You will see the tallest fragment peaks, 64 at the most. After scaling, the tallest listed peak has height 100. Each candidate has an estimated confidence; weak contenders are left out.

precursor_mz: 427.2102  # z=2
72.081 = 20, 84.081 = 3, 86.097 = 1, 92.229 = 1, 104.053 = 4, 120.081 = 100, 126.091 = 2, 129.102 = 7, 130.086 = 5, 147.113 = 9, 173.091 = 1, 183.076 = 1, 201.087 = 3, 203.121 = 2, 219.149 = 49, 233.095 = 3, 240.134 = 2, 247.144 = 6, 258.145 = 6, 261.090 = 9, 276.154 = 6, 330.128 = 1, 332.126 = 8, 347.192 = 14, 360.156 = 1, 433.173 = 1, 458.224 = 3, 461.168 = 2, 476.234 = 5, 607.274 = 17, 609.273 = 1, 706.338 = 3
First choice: FVMEAEK
Chance of being right: 99%
Monoisotopic mass: 852.4051 Da
Precursor mass error: +0.8 ppm
Share of listed intensity explained: 97%
Backbone bonds with an ion: 6 of 6
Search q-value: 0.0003
Precursor neutral mass: 852.406 Da
Order taken from the database: none
Ions assigned:
ion	m/z
V immonium	72.081
K-NH3 immonium	84.081
M immonium	104.053
F immonium	120.081
y1-H2O	129.102
y1-NH3	130.086
y1	147.113
internal EA-CO	173.091
internal EA-H2O	183.076
internal EA	201.087
a2	219.149
internal ME-CO	233.095
b2	247.144
y2-H2O	258.145
internal ME	261.090
y2	276.154
internal EAE	330.128
internal MEA	332.126
y3	347.192
internal VME	360.156
y4-H2O	458.224
internal MEAE	461.168
y4	476.234
y5	607.274
y6	706.338

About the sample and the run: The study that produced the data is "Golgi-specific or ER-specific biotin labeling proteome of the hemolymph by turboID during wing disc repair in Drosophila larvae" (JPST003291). Sample: Drosophila melanogaster. The peptides result from digestion with trypsin. Fragmentation by HCD; spectra measured on Q Exactive.